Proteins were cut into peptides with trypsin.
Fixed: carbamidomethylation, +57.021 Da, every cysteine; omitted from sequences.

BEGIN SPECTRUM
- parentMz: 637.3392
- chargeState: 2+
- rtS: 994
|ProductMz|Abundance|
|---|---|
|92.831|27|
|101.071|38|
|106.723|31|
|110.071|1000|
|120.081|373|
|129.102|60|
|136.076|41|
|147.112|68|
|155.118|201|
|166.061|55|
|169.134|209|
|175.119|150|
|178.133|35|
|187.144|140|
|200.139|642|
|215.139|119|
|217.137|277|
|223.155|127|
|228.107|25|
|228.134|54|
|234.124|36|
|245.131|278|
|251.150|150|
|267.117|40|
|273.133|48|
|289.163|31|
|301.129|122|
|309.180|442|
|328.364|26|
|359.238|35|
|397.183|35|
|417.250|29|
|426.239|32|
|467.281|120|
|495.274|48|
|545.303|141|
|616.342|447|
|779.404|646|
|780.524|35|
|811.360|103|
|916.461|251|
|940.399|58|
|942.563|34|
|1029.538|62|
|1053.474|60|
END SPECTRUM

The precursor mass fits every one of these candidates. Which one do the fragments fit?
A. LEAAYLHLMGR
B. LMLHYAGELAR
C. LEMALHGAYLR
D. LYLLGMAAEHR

B

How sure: 99%
Marked peaks:
y1	175.119
y3	359.238
y5	545.303
y6	616.342
y7	779.404
y8	916.461
y9	1029.538
b2	245.131
b4	495.274
a2	217.137
a4	467.281
int. LH-CO	223.155
int. LH	251.150
int. HY-CO	273.133
int. HY	301.129
H immonium	110.071
Y immonium	136.076